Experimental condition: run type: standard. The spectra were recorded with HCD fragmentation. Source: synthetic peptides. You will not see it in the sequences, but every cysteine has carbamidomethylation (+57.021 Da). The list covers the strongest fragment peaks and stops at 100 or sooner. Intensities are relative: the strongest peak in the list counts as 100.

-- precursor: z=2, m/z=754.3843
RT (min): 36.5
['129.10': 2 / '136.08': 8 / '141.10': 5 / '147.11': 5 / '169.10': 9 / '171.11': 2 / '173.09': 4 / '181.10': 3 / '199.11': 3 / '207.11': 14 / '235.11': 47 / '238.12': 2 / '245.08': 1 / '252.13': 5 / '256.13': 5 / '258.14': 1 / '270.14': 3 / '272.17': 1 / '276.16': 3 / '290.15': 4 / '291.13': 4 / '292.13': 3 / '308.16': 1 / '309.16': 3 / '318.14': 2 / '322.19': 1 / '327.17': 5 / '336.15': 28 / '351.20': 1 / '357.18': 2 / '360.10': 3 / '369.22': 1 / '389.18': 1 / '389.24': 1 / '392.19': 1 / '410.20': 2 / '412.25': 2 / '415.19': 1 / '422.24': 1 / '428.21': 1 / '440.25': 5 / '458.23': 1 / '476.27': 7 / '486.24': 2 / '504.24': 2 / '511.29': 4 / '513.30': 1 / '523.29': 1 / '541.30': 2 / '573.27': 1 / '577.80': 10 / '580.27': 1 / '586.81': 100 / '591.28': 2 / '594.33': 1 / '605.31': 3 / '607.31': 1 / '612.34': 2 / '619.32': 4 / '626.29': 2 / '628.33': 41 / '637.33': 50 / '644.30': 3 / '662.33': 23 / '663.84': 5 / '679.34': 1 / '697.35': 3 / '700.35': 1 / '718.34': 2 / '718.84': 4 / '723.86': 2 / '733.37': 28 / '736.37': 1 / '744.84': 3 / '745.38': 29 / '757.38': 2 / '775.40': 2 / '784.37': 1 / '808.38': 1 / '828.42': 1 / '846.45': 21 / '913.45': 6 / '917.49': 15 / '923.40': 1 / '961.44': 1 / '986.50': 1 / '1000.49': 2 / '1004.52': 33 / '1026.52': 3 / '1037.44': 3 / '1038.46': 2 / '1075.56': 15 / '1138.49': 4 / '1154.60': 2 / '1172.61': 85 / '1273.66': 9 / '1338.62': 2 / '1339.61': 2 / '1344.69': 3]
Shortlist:
* YATPASALAGESLEK - firm
PTMs: none
Molecular formula: C66H106N16O24
Matched intensity: 85%
Bond coverage: 14 of 14
Precursor neutral mass: 1506.754 Da
Order not fixed by the main ion series: none
Assigned peaks: 147.11 y_1, 276.16 y_2, 389.24 y_3, 476.27 y_4, 605.31 y_5, 662.33 y_6, 733.37 y_7, 846.45 y_8, 917.49 y_9, 1004.52 y_10, 1075.56 y_11, 1172.61 y_12, 586.81 y_12++, 1273.66 y_13, 637.33 y_13++, 1344.69 y_14, 235.11 b_2, 336.15 b_3, 504.24 b_5, 591.28 b_6, 775.40 b_8, 129.10 y_1-H2O, 258.14 y_2-H2O, 986.50 y_10-H2O, 1154.60 y_12-H2O, 577.80 y_12-H2O++, 628.33 y_13-H2O++, 663.84 y_14-H2O++, 318.14 b_3-H2O, 415.19 b_4-H2O, 486.24 b_5-H2O, 573.27 b_6-H2O, 644.30 b_7-H2O, 757.38 b_8-H2O, 828.42 b_9-H2O, 207.11 a_2, 308.16 a_3, 745.38 precursor-H2O++, 171.11 int. TP-CO, 173.09 int. AT, 181.10 int. TP-H2O, 199.11 int. TP, 252.13 int. ATP-H2O, 270.14 int. ATP, 327.17 int. PASA, 357.18 int. TPAS, 440.25 int. PASAL, 511.29 int. PASALA, 136.08 immonium Y
Probably mixed in: APSLTNDEVEEFR (2+), giving 169.10 b_2, 256.13 b_3, 322.19 y_2, 369.22 b_4, 580.27 y_4, 679.34 y_5, 808.38 y_6, 1138.49 y_9